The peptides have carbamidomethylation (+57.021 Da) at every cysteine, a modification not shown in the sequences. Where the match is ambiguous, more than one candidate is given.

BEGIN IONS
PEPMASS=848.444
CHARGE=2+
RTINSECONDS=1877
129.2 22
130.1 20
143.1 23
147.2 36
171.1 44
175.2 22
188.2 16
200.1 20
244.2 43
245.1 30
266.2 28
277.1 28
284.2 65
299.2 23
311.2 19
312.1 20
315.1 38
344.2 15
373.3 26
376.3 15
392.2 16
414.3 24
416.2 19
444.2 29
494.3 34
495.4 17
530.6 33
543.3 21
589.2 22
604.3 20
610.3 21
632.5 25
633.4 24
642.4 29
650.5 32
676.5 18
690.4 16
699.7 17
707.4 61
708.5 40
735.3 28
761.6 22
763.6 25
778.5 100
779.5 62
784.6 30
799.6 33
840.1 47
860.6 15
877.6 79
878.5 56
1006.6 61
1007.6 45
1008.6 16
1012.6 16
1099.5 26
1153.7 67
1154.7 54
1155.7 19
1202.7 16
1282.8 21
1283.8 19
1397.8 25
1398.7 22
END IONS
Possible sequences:
1. VAQDEFEVAGRPIHK | 99%
Mods: none | Theoretical neutral mass: 1694.8740 Da | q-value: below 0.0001 | From protein: Cytochrome P450 51 (MSMEG_5863, A0R4K2)
Assigned peaks:
- 778.5: y7
- 877.6: y8
- 1153.7: y10
- 284.2: y2
- 779.5: y7 13C
- 707.4: y6
- 1006.6: y9
- 878.5: y8 13C
- 1154.7: y10 13C
- 1007.6: y9 13C
- 171.1: b2
- 147.2: y1
- 494.3: y4
- 650.5: y5
- 266.2: y2-H2O
- 1397.8: y12
- 763.6: y13++
- 632.5: y5-H2O
- 414.3: b4
- 299.2: b3
- 143.1: a2
- 1398.7: y12 13C
- 129.2: y1-H2O
- 543.3: b5
- 1282.8: y11
- 1283.8: y11 13C
- 699.7: y12++
- 1202.7: b11
- 690.4: b6 or y6-NH3
- 860.6: y8-NH3

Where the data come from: Sample source (organism): Mycolicibacterium smegmatis. The protease used was trypsin. Spectrometer: Orbitrap Fusion. Fragment tolerance: 0.5 m/z.